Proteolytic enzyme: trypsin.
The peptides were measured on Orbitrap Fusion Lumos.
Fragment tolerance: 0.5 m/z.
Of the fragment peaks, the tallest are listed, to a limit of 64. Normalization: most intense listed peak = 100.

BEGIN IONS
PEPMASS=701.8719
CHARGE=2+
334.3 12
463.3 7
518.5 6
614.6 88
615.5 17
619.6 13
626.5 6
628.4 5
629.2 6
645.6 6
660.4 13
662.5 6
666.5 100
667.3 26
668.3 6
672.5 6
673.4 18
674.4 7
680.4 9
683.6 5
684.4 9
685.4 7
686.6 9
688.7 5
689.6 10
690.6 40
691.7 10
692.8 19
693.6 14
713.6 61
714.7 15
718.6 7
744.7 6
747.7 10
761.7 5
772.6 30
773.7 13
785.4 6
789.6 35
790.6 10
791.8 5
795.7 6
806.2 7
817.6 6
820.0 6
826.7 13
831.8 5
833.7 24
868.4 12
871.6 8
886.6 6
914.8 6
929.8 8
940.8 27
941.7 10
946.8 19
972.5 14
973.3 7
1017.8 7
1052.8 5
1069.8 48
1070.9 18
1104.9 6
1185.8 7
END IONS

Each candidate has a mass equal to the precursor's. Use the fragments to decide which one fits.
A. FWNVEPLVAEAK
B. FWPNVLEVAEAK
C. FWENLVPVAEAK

C.

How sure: 99%
Labelled peaks: 334.3 [b2] | 463.3 [b3] | 614.6 [y6] | 615.5 [y6 iso1] | 619.6 [y11-H2O++] | 662.5 [a5] | 672.5 [b5-H2O] | 673.4 [b5-NH3] | 674.4 [b5-NH3 iso1] | 690.6 [b5] | 691.7 [b5 iso1] | 713.6 [y7] | 714.7 [y7 iso1] | 761.7 [a6] | 772.6 [b6-NH3] | 773.7 [b6-NH3 iso1] | 789.6 [b6] | 790.6 [b6 iso1] | 826.7 [y8] | 886.6 [b7] | 940.8 [y9] | 941.7 [y9 iso1] | 1052.8 [y10-NH3] | 1069.8 [y10] | 1070.9 [y10 iso1] | 1185.8 [b10]